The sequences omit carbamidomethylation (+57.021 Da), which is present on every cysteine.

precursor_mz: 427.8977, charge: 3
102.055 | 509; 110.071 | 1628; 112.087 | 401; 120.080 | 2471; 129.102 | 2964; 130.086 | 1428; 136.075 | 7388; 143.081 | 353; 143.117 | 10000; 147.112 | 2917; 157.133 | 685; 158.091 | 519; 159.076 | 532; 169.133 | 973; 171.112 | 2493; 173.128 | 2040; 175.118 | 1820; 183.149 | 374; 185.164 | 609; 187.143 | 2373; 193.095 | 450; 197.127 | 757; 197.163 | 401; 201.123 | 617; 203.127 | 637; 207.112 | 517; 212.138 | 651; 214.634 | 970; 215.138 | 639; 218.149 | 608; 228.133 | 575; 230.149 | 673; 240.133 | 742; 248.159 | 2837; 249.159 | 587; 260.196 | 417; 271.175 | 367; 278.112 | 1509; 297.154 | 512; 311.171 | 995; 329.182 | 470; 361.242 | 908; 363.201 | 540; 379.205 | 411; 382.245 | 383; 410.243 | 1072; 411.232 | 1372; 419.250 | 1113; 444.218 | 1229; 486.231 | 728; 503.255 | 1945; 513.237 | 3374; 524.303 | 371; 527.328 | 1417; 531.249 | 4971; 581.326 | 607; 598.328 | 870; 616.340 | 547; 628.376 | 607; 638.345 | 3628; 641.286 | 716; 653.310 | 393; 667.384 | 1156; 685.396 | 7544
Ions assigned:
mz,ion
147.112,y1 +K
248.159,y2 +T
361.242,y3 +I
524.303,y4 +Y
581.326,y5 +G
638.345,y6 +G
444.218,b4
531.249,b5 +S
129.102,y1-H2O
130.086,y1-NH3
230.149,y2-H2O
513.237,b5-H2O
503.255,a5
228.133,int LGG
278.112,int GGY
102.055,immonium E
112.087,immonium R-NH3
136.075,immonium Y
Best match: RETGSLGGYITK [0.99]
PTMs: none | Molecular formula: C55H92N16O19 | Monoisotopic mass: 1280.6725 Da | Matched intensity: 41% | Bonds covered: 8 of 11 | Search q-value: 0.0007

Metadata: Enzyme: trypsin. Instrument of acquisition: Q Exactive. Peaks come from MaxQuant's processed lists, in which most multiply charged fragments are given as 1+.